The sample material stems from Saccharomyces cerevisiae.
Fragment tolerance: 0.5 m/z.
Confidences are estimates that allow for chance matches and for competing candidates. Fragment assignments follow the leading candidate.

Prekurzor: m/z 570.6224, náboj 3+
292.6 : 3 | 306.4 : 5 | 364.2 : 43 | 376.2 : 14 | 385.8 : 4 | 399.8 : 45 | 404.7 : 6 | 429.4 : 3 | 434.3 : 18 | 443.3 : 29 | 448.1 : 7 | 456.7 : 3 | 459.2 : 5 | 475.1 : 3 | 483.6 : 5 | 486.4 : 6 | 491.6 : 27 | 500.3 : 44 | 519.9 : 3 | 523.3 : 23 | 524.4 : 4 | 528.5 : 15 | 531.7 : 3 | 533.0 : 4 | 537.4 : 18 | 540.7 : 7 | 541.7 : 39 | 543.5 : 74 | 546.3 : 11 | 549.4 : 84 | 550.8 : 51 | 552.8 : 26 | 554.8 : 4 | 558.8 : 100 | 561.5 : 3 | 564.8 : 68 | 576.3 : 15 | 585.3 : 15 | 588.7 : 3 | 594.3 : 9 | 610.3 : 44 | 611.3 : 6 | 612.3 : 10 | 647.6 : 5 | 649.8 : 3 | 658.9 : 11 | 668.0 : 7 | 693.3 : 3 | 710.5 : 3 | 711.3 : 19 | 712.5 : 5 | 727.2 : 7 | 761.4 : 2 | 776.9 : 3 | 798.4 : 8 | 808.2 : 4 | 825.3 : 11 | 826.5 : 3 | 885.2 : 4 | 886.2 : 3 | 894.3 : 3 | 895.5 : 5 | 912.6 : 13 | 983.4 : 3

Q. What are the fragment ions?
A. 376.2: y1, 523.3: y2, 610.3: y3, 711.3: y4, 825.3: y5, 456.7: y6++, 983.4: y7, 475.1: b3, 612.3: b4, 364.2: b5++, 798.4: b6, 399.8: b6++, 443.3: b7++, 500.3: b8++, 550.8: b9++, 693.3: y4-H2O, 434.3: b7-H2O++, 541.7: b9-H2O++, 585.3: b10-H2O++, 658.9: b11-H2O++, 594.3: b4-H2O or b10++, 564.8: p-H2O+++, 524.4: y2 iso1, 611.3: y3 iso1, 712.5: y4 iso1, 826.5: y5 iso1

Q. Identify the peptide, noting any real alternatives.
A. [+229.1629]-ASSHDASNTSM[+15.9949]K[+229.1629] [0.99]

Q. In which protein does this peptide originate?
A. Inositol hexakisphosphate kinase 1 (KCS1, Q12494), residues 591 to 602.

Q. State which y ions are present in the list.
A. y1, y2, y3, y4, y5, y6 and y7.